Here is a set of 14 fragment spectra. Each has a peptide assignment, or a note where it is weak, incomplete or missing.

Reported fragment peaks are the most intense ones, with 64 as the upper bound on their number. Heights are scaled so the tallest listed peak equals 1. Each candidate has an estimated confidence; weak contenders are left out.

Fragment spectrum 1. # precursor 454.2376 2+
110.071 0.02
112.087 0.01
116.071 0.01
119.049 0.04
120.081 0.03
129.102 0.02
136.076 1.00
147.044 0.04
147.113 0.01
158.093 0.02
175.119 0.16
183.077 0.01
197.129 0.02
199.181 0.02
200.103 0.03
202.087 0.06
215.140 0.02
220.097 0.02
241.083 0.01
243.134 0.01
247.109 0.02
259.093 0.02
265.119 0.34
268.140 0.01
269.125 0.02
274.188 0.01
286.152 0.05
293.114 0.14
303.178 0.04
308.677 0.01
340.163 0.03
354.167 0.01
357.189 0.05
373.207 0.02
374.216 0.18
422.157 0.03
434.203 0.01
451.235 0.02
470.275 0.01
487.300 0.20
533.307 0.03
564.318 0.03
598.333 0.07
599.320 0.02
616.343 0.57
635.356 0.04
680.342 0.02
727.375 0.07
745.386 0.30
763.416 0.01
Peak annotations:
m/z 175.119: y(1)
m/z 451.235: y(3)
m/z 564.318: y(4)
m/z 635.356: y(5)
m/z 763.416: y(6)
m/z 158.093: y(1)-NH3
m/z 112.087: imm R-NH3
Match: GSQAIM(+31.99)LR
Estimated confidence: low
Next best: EYQALQR (very low)
Different peptides fit this precursor.

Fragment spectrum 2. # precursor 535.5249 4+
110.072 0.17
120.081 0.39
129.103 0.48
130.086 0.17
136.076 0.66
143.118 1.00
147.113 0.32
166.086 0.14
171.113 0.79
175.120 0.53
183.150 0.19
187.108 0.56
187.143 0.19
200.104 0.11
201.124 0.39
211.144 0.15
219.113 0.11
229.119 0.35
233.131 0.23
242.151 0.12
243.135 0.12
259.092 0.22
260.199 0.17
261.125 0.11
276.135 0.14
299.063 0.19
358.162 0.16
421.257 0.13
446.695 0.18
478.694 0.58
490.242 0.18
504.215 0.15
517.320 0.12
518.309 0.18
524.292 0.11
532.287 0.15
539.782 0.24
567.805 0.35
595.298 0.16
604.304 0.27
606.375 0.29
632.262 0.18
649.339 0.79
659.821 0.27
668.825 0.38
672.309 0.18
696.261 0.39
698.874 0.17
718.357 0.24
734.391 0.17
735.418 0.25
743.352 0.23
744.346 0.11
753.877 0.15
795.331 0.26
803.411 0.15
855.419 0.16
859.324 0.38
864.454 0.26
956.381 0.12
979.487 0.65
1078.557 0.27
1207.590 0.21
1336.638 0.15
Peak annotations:
m/z 175.120: y(1)
m/z 524.292: y(9)++
m/z 567.805: y(10)++
m/z 649.339: y(11)++
m/z 698.874: y(12)++
m/z 734.391: y(13)++
m/z 504.215: b(5)
m/z 672.309: b(7)
m/z 743.352: b(8)
m/z 803.411: y(7)-NH3
m/z 242.151: int AAV
m/z 110.072: imm H
m/z 136.076: imm Y
Match: PHDGPPAAVYSNLGAYRPTR
Estimated confidence: high
Next best: -
Theoretical neutral mass: 2138.0657 Da
Protein's organism: Homo sapiens

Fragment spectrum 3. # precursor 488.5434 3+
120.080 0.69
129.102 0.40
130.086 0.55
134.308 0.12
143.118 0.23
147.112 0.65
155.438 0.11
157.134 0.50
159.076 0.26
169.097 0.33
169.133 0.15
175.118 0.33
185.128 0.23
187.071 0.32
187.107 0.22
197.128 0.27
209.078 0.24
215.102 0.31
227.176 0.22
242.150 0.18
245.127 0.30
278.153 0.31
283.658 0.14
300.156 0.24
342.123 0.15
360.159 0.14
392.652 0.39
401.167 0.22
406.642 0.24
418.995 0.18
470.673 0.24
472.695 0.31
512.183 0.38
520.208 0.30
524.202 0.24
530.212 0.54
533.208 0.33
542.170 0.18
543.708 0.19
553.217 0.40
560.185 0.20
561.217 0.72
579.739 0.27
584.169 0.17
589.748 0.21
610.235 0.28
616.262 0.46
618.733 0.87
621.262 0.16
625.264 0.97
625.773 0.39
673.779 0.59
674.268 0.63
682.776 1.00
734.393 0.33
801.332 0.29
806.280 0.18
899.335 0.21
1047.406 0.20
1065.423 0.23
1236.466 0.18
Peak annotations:
m/z 147.112: y(1)
m/z 278.153: y(2)
m/z 533.208: y(8)++
m/z 589.748: y(9)++
m/z 625.264: y(10)++
m/z 682.776: y(11)++
m/z 215.102: b(2)
m/z 129.102: y(1)-H2O
m/z 130.086: y(1)-NH3
m/z 1047.406: y(8)-H2O
m/z 524.202: y(8)-H2O++
m/z 616.262: y(10)-H2O++
m/z 673.779: y(11)-H2O++
m/z 674.268: y(11)-NH3++
m/z 187.107: a(2)
m/z 300.156: int DAL
m/z 120.080: imm F
Match: VDALMDEINFMK with a calcium ion in place of two protons (+37.947 Da); the site is not settled
Estimated confidence: high
Next best: -
Protein's organism: Homo sapiens

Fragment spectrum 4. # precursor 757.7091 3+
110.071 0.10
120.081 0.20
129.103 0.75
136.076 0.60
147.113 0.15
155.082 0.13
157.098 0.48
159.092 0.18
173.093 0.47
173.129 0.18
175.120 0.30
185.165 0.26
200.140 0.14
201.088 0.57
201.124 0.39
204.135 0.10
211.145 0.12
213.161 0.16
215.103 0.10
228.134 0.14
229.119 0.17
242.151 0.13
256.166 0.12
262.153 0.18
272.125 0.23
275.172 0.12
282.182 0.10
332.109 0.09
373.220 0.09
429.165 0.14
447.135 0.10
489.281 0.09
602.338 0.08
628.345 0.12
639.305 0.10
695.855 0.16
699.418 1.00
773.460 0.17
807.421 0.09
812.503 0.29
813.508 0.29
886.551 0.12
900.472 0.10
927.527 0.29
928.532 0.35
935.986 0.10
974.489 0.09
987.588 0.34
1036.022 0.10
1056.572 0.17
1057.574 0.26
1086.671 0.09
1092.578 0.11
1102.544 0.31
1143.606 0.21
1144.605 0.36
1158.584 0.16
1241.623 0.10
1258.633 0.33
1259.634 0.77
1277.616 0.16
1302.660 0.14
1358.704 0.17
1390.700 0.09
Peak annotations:
m/z 147.113: y(1)
m/z 204.135: y(2)
m/z 275.172: y(3)
m/z 1092.578: y(10)
m/z 201.088: b(2)
m/z 272.125: b(3)
m/z 129.103: y(1)-H2O
m/z 173.093: a(2)
m/z 120.081: imm F
m/z 136.076: imm Y
m/z 159.092: imm W
Match: AEAEAWYQTKFETLQAQAGK picked at isotope +1
Estimated confidence: low
Next best: AEAEAWYQ(+0.98)TKFETLQAQAGK (very low)
The extra dalton could be deamidation or an isotope peak.

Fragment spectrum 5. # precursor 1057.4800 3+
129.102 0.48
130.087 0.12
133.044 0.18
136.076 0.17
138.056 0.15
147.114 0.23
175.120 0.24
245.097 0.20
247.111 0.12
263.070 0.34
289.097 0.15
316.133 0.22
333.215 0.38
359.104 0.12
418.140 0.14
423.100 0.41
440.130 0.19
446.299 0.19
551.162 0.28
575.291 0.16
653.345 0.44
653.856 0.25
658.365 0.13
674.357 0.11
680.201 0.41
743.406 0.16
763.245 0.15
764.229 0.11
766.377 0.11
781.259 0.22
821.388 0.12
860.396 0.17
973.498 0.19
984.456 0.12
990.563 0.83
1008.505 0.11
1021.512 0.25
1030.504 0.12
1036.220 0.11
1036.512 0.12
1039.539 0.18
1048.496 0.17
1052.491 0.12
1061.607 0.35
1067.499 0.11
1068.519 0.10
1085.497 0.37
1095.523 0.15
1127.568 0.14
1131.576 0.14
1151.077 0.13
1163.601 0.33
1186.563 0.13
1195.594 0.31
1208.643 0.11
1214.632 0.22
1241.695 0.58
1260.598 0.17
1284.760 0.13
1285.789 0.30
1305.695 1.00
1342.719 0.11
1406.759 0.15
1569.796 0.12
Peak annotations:
m/z 147.114: y(1)
m/z 333.215: y(3)
m/z 446.299: y(4)
m/z 990.563: y(9)
m/z 1061.607: y(10)
m/z 1195.594: y(21)++
m/z 263.070: b(2)
m/z 423.100: b(3)
m/z 551.162: b(4)
m/z 680.201: b(5)
m/z 781.259: b(6)
m/z 129.102: y(1)-H2O
m/z 130.087: y(1)-NH3
m/z 359.104: b(3)-CH4SO
m/z 763.245: b(6)-H2O
m/z 764.229: b(6)-NH3
m/z 418.140: int C(+57.02)QE
m/z 674.357: int PEGYKV
m/z 133.044: imm C(cam)
m/z 136.076: imm Y
Match: M(+15.99)DC(+57.02)QETPEGYKVM(+31.99)YTPMAPGNYLISVK
Estimated confidence: very low
Next best: M(+15.99)DC(+57.02)QETPEGYKVMYTPM(+31.99)APGNYLISVK (very low)
Too few site-determining ions to place the modification firmly.

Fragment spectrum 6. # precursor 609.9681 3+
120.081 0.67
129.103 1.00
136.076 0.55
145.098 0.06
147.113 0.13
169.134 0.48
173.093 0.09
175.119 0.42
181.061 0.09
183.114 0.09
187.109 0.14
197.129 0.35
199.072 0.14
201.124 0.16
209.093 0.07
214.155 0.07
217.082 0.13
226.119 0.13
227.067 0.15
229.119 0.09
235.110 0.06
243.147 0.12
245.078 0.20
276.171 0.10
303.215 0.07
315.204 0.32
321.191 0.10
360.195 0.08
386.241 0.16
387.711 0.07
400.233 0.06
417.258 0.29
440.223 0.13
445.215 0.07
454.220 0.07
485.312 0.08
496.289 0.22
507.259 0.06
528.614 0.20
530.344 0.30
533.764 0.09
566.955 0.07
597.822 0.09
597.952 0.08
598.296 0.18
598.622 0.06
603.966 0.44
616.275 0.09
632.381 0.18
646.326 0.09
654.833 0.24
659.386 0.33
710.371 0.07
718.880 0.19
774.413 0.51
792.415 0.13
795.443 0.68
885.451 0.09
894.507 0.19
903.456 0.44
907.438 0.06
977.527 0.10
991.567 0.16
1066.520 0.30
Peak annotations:
m/z 175.119: y(1)
m/z 303.215: y(2)
m/z 659.386: y(5)
m/z 597.822: y(9)++
m/z 654.833: y(10)++
m/z 321.191: y(5)-H2O++
m/z 646.326: y(10)-NH3++
m/z 616.275: b(6)-H2O
m/z 214.155: a(3)
m/z 603.966: parent-H2O+++
m/z 136.076: imm Y
Match: AGLDYNRSYQ(+0.98)NEIKR
Estimated confidence: very low
Next best: AGLDYN(+0.98)RSYQNEIKR (very low)
Too few site-determining ions to place the modification firmly.

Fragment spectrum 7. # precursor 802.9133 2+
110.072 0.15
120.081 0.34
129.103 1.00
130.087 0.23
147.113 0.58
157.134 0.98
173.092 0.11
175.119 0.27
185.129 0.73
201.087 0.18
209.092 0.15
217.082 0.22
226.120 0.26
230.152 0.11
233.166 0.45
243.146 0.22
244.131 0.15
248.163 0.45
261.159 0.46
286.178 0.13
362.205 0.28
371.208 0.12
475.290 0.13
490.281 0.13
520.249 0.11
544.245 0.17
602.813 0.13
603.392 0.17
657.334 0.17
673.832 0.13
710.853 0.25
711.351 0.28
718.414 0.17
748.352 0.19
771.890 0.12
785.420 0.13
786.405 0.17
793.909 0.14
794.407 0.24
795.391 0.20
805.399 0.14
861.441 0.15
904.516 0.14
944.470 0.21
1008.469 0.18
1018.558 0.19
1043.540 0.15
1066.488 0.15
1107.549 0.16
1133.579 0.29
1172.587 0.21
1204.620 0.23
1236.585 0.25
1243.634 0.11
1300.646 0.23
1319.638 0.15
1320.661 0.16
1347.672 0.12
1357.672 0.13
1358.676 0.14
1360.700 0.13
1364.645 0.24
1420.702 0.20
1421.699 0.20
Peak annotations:
m/z 147.113: y(1)
m/z 261.159: y(2)
m/z 362.205: y(3)
m/z 475.290: y(4)
m/z 603.392: y(5)
m/z 718.414: y(6)
m/z 904.516: y(8)
m/z 1018.558: y(9)
m/z 1133.579: y(10)
m/z 1204.620: y(11)
m/z 602.813: y(11)++
m/z 1319.638: y(12)
m/z 1420.702: y(13)
m/z 710.853: y(13)++
m/z 185.129: b(2)
m/z 286.178: b(3)
m/z 1243.634: b(12)
m/z 129.103: y(1)-H2O
m/z 130.087: y(1)-NH3
m/z 243.146: y(2)-H2O
m/z 244.131: y(2)-NH3
m/z 157.134: a(2)
m/z 793.909: parent-H2O++
m/z 794.407: parent-NH3++
m/z 217.082: int TD
m/z 711.351: y(13)++ isotope
m/z 1421.699: y(13) isotope
Match: ALTDADNSVN(+0.98)KLTNK
Estimated confidence: very high
Next best: -
Theoretical neutral mass: 1603.8053 Da
Protein's organism: Homo sapiens

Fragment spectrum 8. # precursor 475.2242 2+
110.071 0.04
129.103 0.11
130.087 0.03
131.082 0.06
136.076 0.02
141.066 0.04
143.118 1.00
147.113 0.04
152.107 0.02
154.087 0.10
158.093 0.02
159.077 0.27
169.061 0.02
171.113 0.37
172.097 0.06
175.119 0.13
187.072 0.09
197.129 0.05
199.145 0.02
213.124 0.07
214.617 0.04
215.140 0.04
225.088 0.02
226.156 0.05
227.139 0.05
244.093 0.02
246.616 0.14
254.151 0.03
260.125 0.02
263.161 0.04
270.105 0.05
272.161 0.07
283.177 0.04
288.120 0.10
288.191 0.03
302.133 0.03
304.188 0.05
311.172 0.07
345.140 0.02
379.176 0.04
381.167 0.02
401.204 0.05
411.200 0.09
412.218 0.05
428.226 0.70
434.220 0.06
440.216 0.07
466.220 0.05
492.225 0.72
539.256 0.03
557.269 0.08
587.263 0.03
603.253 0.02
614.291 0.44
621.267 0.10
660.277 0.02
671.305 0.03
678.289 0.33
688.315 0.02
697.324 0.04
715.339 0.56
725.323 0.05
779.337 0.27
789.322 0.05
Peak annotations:
m/z 175.119: y(1)
m/z 379.176: y(3)
m/z 492.225: y(4)
m/z 246.616: y(4)++
m/z 621.267: y(5)
m/z 678.289: y(6)
m/z 779.337: y(7)
m/z 171.113: b(2)
m/z 272.161: b(3)
m/z 158.093: y(1)-NH3
m/z 428.226: y(4)-CH4SO
m/z 214.617: y(4)-CH4SO++
m/z 557.269: y(5)-CH4SO
m/z 603.253: y(5)-H2O
m/z 302.133: y(5)-H2O++
m/z 614.291: y(6)-CH4SO
m/z 660.277: y(6)-H2O
m/z 715.339: y(7)-CH4SO
m/z 381.167: y(7)-H2O++
m/z 254.151: b(3)-H2O
m/z 311.172: b(4)-H2O
m/z 440.216: b(5)-H2O
m/z 143.118: a(2)
m/z 466.220: parent-H2O++
m/z 131.082: int TG-CO
m/z 141.066: int TG-H2O
m/z 159.077: int TG
m/z 169.061: int GE-H2O
m/z 187.072: int GE
m/z 197.129: int LT-H2O
m/z 215.140: int LT
m/z 288.120: int TGE
m/z 401.204: int LTGE
Match: GLTGEP(+15.99)GM(+15.99)R
Estimated confidence: high
Next best: -
Theoretical neutral mass: 948.4335 Da
Protein's organism: Homo sapiens

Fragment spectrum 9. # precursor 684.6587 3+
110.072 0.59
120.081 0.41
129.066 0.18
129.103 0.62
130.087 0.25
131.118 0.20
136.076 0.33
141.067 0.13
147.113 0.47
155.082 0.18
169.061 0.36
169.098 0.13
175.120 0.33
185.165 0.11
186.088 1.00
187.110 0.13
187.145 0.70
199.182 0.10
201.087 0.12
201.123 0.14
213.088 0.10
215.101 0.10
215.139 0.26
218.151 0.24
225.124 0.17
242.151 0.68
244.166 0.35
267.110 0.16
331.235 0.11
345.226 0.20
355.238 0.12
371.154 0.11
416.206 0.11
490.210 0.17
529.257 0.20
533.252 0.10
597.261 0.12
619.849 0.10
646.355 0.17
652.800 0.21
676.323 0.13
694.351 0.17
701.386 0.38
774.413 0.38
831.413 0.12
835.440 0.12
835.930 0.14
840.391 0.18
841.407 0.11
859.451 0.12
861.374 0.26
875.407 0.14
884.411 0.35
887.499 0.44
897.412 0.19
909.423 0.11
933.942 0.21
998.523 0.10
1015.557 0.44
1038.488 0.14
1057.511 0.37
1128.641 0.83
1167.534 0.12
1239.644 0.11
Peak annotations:
m/z 147.113: y(1)
m/z 218.151: y(2)
m/z 331.235: y(3)
m/z 701.386: y(7)
m/z 859.451: y(9)
m/z 884.411: y(18)++
m/z 933.942: y(19)++
m/z 186.088: b(2)
m/z 129.103: y(1)-H2O
m/z 130.087: y(1)-NH3
m/z 201.123: y(2)-NH3
m/z 875.407: y(18)-H2O++
m/z 169.061: b(2)-NH3
Match: GQVGGQVSVEVDSAPGTDLAK with a calcium ion in place of two protons (+37.947 Da) (unlocalised)
Estimated confidence: low
Next best: -

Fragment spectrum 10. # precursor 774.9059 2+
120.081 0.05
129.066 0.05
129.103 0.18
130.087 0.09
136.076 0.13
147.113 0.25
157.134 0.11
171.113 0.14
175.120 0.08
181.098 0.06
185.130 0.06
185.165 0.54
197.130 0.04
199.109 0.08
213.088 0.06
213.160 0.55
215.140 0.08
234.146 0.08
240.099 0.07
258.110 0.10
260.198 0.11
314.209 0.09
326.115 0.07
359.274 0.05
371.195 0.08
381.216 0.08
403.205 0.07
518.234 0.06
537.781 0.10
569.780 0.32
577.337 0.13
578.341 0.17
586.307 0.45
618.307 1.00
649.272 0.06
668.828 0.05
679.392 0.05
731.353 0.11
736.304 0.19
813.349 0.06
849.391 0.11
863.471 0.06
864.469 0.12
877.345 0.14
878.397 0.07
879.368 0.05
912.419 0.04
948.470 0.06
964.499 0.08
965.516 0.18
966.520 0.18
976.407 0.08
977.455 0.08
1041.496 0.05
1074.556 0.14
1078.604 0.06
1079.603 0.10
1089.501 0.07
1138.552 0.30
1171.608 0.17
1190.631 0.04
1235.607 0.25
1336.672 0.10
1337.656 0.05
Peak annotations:
m/z 147.113: y(1)
m/z 260.198: y(2)
m/z 1041.496: y(9)
m/z 1138.552: y(10)
m/z 569.780: y(10)++
m/z 1235.607: y(11)
m/z 618.307: y(11)++
m/z 668.828: y(12)++
m/z 213.160: b(2)
m/z 314.209: b(3)
m/z 129.103: y(1)-H2O
m/z 130.087: y(1)-NH3
m/z 1074.556: y(10)-CH4SO
m/z 537.781: y(10)-CH4SO++
m/z 1171.608: y(11)-CH4SO
m/z 586.307: y(11)-CH4SO++
m/z 185.165: a(2)
m/z 171.113: int TP-CO
m/z 181.098: int TP-H2O
m/z 197.130: int LT-H2O
m/z 199.109: int TP
m/z 215.140: int LT
Match: VLTPPM(+31.99)GTVM(+15.99)DVLK
Estimated confidence: very low
Next best: -

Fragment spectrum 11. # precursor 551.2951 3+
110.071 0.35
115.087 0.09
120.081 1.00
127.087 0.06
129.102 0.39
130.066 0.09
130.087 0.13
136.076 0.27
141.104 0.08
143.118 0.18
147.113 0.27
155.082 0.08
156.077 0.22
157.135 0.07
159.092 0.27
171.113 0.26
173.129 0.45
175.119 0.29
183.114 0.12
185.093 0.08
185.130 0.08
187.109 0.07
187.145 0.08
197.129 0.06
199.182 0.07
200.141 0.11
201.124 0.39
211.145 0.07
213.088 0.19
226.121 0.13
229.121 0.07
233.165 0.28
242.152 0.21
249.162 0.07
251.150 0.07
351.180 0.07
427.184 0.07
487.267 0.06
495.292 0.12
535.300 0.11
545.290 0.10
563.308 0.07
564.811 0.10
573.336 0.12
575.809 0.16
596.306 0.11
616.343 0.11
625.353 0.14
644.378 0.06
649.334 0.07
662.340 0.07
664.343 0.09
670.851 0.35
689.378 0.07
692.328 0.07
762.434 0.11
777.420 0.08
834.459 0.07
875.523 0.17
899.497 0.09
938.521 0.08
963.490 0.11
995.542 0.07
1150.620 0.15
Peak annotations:
m/z 147.113: y(1)
m/z 664.343: y(5)
m/z 777.420: y(6)
m/z 963.490: y(7)
m/z 351.180: b(3)
m/z 535.300: b(5)
m/z 689.378: b(7)
m/z 129.102: y(1)-H2O
m/z 130.087: y(1)-NH3
m/z 130.066: y(2)-NH3++
m/z 899.497: y(7)-CH4SO
m/z 545.290: parent-H2O+++
m/z 110.071: imm H
m/z 159.092: imm W
Match: NVHLAPGWLM(+15.99)QLEK
Estimated confidence: low
Next best: FISLN(+0.98)IEDGKLM(+15.99)VR (very low)
Different peptides fit this precursor.

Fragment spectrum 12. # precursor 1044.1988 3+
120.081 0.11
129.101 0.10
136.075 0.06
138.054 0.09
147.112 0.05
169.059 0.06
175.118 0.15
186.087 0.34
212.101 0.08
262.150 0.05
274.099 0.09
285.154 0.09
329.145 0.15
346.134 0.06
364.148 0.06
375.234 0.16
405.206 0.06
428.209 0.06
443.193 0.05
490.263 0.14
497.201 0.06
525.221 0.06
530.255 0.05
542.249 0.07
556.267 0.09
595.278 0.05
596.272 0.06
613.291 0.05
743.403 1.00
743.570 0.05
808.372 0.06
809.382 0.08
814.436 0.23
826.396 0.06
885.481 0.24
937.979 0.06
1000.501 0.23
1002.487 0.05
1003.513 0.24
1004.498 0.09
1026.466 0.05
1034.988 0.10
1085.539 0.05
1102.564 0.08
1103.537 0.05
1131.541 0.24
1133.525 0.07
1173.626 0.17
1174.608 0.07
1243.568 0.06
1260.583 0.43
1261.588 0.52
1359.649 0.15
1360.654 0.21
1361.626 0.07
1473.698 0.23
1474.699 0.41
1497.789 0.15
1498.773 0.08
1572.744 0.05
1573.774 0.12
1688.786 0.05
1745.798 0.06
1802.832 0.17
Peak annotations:
m/z 175.118: y(1)
m/z 405.206: y(3)
m/z 1003.513: y(9)
m/z 1102.564: y(10)
m/z 1173.626: y(11)
m/z 1498.773: y(14)
m/z 364.148: b(3)
m/z 1103.537: b(11)
m/z 346.134: b(3)-H2O
m/z 530.255: b(5)-H2O
m/z 1085.539: b(11)-H2O
m/z 120.081: imm F
Match: ESFLAPSSGVQPTLAM(+15.99)PN(+0.98)IAVGQNVTVTER
Estimated confidence: low
Next best: ESFLAPSSGVQPTLAM(+15.99)PNIAVGQNVTVTER picked at isotope +1 (very low)
The extra dalton could be deamidation or an isotope peak.

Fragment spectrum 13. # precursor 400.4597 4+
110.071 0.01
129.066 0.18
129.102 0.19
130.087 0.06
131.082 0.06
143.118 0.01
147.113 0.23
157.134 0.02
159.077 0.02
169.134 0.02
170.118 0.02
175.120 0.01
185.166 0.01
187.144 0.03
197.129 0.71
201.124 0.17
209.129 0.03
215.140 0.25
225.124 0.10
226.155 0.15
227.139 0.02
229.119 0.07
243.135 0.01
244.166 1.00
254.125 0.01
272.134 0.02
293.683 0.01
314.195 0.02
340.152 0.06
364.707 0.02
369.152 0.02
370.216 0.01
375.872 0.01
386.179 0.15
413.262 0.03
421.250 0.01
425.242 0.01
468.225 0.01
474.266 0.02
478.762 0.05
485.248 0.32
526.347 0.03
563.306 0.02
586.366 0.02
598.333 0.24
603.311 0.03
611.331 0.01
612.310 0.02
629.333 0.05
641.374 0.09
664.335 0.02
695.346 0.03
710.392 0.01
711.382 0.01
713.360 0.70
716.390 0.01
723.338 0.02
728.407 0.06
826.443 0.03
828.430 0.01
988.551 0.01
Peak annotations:
m/z 175.120: y(1)
m/z 209.129: y(3)++
m/z 474.266: y(4)
m/z 603.311: y(5)
m/z 716.390: y(6)
m/z 988.551: y(9)
m/z 563.306: y(10)++
m/z 375.872: y(10)+++
m/z 664.335: y(12)++
m/z 159.077: b(2)
m/z 612.310: y(11)-NH3++
m/z 131.082: a(2)
m/z 244.166: a(3)
m/z 110.071: imm H
Match: SAISN(+0.98)HGSKIEGLER
Estimated confidence: high
Next best: -
Theoretical neutral mass: 1597.8060 Da
Protein's organism: Homo sapiens

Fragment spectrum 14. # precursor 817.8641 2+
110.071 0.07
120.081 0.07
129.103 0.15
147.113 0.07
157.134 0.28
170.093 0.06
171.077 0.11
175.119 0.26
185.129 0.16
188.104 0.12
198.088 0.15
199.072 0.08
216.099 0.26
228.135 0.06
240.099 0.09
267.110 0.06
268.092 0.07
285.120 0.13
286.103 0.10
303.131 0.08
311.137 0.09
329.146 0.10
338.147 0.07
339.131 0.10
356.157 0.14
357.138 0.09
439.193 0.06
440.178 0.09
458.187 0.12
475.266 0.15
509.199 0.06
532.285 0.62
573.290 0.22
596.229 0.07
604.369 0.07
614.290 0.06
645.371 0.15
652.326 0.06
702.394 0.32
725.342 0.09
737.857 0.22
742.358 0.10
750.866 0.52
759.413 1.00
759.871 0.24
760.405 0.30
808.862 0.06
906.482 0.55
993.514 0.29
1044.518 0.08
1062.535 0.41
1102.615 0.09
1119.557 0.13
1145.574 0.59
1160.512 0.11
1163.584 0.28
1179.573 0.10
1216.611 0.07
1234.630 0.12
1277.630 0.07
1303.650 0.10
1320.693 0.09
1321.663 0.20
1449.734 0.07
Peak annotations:
m/z 175.119: y(1)
m/z 475.266: y(5)
m/z 532.285: y(6)
m/z 645.371: y(7)
m/z 702.394: y(8)
m/z 759.413: y(9)
m/z 906.482: y(10)
m/z 993.514: y(11)
m/z 1160.512: y(12)
m/z 216.099: b(2)
m/z 303.131: b(3)
m/z 1062.535: y(12)-H3PO4
m/z 1163.584: y(13)-H3PO4
m/z 1234.630: y(14)-H3PO4
m/z 1321.663: y(15)-H3PO4
m/z 198.088: b(2)-H2O
m/z 199.072: b(2)-NH3
m/z 285.120: b(3)-H2O
m/z 286.103: b(3)-NH3
m/z 356.157: b(4)-H2O
m/z 357.138: b(4)-NH3
m/z 458.187: b(5)-NH3
m/z 188.104: a(2)
m/z 808.862: parent-H2O++
m/z 228.135: int GGL
m/z 120.081: imm F
Match: QSSATS(+79.97)SFGGLGGGSVR
Estimated confidence: high
Next best: -
Theoretical neutral mass: 1633.7097 Da
Protein's organism: Homo sapiens

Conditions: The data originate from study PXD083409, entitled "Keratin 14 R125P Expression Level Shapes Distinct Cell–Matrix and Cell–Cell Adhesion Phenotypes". Origin (species): Homo sapiens. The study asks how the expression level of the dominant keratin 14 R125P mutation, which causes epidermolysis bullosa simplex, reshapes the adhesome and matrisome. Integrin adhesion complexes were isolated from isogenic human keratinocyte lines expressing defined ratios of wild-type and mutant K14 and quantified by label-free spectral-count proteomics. Sample details: material: integrin adhesion complexes from keratinocytes; time: 72 h culture; extract: DTBP-crosslinked integrin adhesion complex isolation, in-gel trypsin digestion. Protein digestion was performed with trypsin. The spectra were recorded on Q Exactive HF.